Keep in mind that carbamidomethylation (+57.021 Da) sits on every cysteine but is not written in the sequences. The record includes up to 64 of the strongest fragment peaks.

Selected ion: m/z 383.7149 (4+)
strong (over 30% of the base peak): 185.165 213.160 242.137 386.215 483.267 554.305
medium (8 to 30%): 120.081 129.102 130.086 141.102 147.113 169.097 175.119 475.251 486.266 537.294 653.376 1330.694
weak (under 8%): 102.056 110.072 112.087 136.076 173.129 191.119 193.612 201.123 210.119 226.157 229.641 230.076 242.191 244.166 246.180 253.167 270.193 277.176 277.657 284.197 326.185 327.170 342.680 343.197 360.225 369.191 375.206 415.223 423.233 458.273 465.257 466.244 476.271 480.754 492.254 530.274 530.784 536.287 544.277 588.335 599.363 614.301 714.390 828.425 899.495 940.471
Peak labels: 175.12 = y1 +R; 386.22 = b4; 193.61 = b4++; 554.31 = b6 +AP; 277.66 = b6++; 653.38 = b7 +V; 714.39 = y15-NH3++; 369.19 = b4-NH3; 112.09 = imm. R-NH3
Candidates: {"SARAAPVSPPSPPAAR": 0.15, "SARAPAVSPPSPPAAR": 0.10}

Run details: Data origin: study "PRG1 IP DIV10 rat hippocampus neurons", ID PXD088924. Organism: Rattus norvegicus. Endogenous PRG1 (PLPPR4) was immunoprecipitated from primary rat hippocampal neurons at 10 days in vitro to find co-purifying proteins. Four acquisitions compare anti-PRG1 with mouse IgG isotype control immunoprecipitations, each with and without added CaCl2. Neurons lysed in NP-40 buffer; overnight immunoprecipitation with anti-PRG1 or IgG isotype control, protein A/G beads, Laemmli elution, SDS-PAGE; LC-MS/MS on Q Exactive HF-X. Conditions of this sample: material: primary hippocampal neurons, immunoprecipitate; time: 10 days in vitro. The peptides come from proteins digested with trypsin. Instrument = Q Exactive HF-X. Where isotope peaks gave a fragment's charge, it was converted to its singly charged m/z.